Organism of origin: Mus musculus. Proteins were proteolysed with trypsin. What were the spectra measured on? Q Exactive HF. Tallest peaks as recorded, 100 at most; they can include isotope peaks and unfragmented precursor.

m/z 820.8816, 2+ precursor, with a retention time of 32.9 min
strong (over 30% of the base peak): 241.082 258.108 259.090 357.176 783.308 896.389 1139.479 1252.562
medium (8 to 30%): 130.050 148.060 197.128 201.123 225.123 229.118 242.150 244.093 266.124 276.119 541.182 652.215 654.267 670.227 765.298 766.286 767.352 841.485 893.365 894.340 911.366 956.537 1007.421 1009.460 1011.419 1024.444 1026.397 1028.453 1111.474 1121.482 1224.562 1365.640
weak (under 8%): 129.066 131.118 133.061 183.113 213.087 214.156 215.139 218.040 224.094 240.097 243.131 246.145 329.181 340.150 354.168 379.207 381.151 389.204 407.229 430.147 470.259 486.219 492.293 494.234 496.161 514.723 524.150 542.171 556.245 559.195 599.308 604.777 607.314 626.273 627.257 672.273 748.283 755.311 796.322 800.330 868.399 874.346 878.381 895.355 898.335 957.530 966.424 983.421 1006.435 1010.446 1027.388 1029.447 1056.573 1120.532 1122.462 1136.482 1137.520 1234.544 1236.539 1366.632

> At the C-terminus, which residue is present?
The residue is glutamate (E).

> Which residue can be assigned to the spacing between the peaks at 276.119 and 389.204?
That is a gap of 113.085, so it matches leucine or isoleucine (L/I) (residue mass 113.084).

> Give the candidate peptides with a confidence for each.
IDQLEC(+57.02)DHQLIQE
Certainty: 0.98
Not ruled out: none

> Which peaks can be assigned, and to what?
y1-H2O = 130.050, y1 = 148.060, a2 = 201.123, internal-QL-CO = 214.156, internal-LE-CO = 215.139, internal-LE-H2O = 225.123, b2 = 229.118, internal-QL = 242.150, internal-LE = 243.131, internal-DQ = 244.093, y2-H2O = 258.108, y2-NH3 = 259.090, internal-HQ = 266.124, y2 = 276.119, a3 = 329.181, b3-NH3 = 340.150, b3 = 357.176, internal-HQL = 379.207, internal-DHQ = 381.151, y3 = 389.204, b4 = 470.259, internal-DQLE = 486.219, internal-HQLI = 492.293, internal-DHQL = 494.234, internal-C(+57.02)DHQ = 541.182, b5 = 599.308, a8 = 983.421, b8 = 1011.419, y8-H2O = 1024.444, b9-NH3 = 1122.462, b9 = 1139.479, a10 = 1224.562, b10-H2O = 1234.544, b10 = 1252.562, b11 = 1365.640, b11 M+1 = 1366.632

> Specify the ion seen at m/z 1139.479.
At m/z 1139.479: b9, corresponding to the first 9 residues (IDQLECDHQ), charge 1+.

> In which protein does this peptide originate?
Alpha-actinin-1 (Actn1, Q7TPR4), residues 685 to 697.

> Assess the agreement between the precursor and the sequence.
m/z calculated: 820.8829. Resulting error: -1.5 ppm.

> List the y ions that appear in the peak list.
y1, y2 and y3.